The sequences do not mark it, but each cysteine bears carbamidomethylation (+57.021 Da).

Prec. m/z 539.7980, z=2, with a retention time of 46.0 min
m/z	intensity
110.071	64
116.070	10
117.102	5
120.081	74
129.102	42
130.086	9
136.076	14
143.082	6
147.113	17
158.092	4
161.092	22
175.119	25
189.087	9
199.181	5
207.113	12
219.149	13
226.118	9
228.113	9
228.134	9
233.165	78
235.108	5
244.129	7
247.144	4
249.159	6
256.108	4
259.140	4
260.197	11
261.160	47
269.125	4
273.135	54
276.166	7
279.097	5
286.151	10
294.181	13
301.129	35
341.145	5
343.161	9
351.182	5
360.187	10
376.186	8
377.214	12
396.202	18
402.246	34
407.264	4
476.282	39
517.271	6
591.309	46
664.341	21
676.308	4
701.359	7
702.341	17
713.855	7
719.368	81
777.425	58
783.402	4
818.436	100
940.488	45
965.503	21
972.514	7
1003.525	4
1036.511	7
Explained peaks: 818.44 y(7)+, 719.37 y(6)+, 233.17 a(2)+, 120.08 F immonium, 261.16 b(2)+, 591.31 y(5)+, 476.28 y(4)+, 175.12 y(1)+, 965.50 y(8)+, 702.34 y(6)-NH3+, 219.15 int. FV-CO, 377.21 y(3)+, 360.19 y(6)++, 343.16 int. VQD, 228.13 int. VQ, 276.17 y(2)+, 701.36 y(6)-H2O+, 351.18 y(6)-H2O++, 247.14 int. FV, 158.09 y(1)-NH3+, 259.14 y(2)-NH3+
Call: LFVQDVTTR
Probability: 0.99
PTMs: none
Elemental formula: C48H79N13O15
Calculated monoisotopic mass: 1077.5819 Da
Cleavages seen: 8 of 8
Neutral mass: 1077.581 Da

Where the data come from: The sample under study is from Homo sapiens. Enzyme used for proteolysis: trypsin. Peptides were fragmented with HCD.